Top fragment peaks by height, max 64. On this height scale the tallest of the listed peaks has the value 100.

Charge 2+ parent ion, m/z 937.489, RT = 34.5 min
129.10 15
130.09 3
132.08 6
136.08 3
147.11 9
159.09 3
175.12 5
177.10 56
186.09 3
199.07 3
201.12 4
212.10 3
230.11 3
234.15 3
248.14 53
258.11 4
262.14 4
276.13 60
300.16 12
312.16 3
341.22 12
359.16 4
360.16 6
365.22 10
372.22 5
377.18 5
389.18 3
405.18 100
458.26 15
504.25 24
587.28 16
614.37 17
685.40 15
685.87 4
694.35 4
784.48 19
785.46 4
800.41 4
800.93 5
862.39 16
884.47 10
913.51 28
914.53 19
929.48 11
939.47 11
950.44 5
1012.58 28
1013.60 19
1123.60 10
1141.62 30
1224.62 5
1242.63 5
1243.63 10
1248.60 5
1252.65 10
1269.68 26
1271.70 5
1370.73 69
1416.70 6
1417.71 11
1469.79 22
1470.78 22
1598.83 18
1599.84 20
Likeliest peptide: (cam)-FAEVTQEVEVARPVDK, probability 0.70
Precursor neutral mass: 1872.963 Da
Identified fragments: b3 at 405.18, y12 at 1370.73, b2 at 276.13, a1 at 177.10, a2 at 248.14, y10 at 1141.62, y8 at 913.51, y9 at 1012.58, y11 at 1269.68, b4 at 504.25, y13 isotope at 1470.78, y13 at 1469.79, y14 isotope at 1599.84, y7 at 784.48, y14 at 1598.83, y5 at 614.37, b5-H2O at 587.28, b7 at 862.39, y4 at 458.26, y1-H2O at 129.10, y6 at 685.40, int AEV at 300.16, y10-H2O at 1123.60, y11-NH3 at 1252.65, y1 at 147.11, b12 at 1416.70, a3 at 377.18, int TQE at 359.16, int VT at 201.12, y2 at 262.14, int QE at 258.11, y12++ at 685.87, y1-NH3 at 130.09, int TQ-H2O at 212.10, int PVD at 312.16, int TQ at 230.11

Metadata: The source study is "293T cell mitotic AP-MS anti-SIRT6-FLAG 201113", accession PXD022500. The sample was prepared from Homo sapiens. The sample: strain: HEK293T; material: cells; treatment: paclitaxel (mitotic arrest); time: mitosis; medium: DMEM with 10% fetal bovine serum; extract: anti-FLAG immunoprecipitation, in-gel digest. Protease for the digest: trypsin. Acquisition: HCD on Q Exactive HF.